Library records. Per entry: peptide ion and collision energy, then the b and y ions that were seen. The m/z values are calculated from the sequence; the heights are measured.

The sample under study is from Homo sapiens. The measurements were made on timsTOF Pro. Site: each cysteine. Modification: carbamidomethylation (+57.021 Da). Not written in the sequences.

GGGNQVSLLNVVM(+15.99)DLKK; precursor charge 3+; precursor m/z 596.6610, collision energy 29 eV
275.21	39	y2
286.11	77	b4
388.29	29	y3
414.17	45	b5
481.77	46	y8^2+
503.32	31	y4
513.24	13	b6
538.31	100	y9^2+
638.37	55	y11^2+
650.35	51	y5
687.90	51	y12^2+
713.36	6	b8
749.42	26	y6
751.93	38	y13^2+
826.44	61	b9
848.49	13	y7
940.48	22	b10
962.53	13	y8
1075.62	35	y9

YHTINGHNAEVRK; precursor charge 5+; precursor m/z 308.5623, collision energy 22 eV
303.21	100	y2
402.18	85	b3
531.32	76	y4
602.36	84	y5
686.33	95	b6

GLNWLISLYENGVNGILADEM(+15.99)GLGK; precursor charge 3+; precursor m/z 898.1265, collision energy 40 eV
285.16	64	b3
374.24	75	y4
471.24	76	b4
617.31	41	y12^2+
650.32	85	y6
784.44	23	b7
897.52	30	b8
949.47	39	y9
954.97	48	y18^2+
1062.55	55	y10
1111.57	57	y21^2+
1119.57	100	y11